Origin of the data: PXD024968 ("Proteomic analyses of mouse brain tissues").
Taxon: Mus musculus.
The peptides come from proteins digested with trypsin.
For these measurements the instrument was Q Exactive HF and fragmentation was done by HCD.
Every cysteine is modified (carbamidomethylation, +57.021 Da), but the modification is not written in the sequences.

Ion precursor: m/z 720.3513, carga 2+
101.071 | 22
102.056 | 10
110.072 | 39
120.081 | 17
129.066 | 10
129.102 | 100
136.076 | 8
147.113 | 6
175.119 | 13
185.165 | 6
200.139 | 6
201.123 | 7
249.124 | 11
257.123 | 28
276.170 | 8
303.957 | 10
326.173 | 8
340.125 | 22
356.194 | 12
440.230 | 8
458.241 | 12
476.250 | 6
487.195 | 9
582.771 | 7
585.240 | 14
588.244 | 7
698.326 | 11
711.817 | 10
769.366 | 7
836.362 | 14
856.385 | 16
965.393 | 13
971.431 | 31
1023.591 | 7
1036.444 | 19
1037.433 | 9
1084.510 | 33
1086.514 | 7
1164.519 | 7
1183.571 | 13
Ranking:
1) GAQVLDSAIYSCR - 0.99
Elemental formula: C60H98N18O21S
Share of listed intensity explained: 36%
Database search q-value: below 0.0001
Source protein: Obscurin (Obscn, A2AAJ9)
Protein positions: 2213-2225
Species: Mus musculus
Neutral mass: 1438.688 Da
Residues the ladder does not order: G1-A2, Y10-C12
Peak annotations:
m/z 175.12: y1
m/z 585.24: y4
m/z 698.33: y5
m/z 769.37: y6
m/z 856.39: y7
m/z 971.43: y8
m/z 1084.51: y9
m/z 1183.57: y10
m/z 129.07: b2
m/z 257.12: b3
m/z 356.19: b4
m/z 101.07: a2
m/z 136.08: immonium Y